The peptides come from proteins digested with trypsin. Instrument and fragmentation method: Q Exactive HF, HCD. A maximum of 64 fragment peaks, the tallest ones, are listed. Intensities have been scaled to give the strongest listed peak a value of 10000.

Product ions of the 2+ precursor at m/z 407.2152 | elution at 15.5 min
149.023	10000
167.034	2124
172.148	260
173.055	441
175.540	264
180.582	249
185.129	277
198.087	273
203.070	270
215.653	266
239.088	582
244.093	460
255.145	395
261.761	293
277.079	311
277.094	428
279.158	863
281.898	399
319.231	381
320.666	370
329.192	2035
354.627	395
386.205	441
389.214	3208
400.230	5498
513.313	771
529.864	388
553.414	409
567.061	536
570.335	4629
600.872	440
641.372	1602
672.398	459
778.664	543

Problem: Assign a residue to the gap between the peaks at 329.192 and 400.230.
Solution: The difference is 71.038, which corresponds to alanine (A), residue mass 71.037.

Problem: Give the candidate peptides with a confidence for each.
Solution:
* DGQLAGPR [99%]

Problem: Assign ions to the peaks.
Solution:
400.23 → y4
329.19 → y3
641.37 → y6
513.31 → y5
173.06 → b2
255.15 → y2-NH3

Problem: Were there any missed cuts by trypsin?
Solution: Count: 0.

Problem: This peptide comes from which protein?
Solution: Prolyl hydroxylase EGLN3 (EGLN3, Q9H6Z9), residues 58 to 65.

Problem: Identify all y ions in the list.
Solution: y3, y4, y5 and y6.

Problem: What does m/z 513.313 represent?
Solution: Peak at m/z 513.313, assigned y5: the last 5 residues (LAGPR), charge 1+.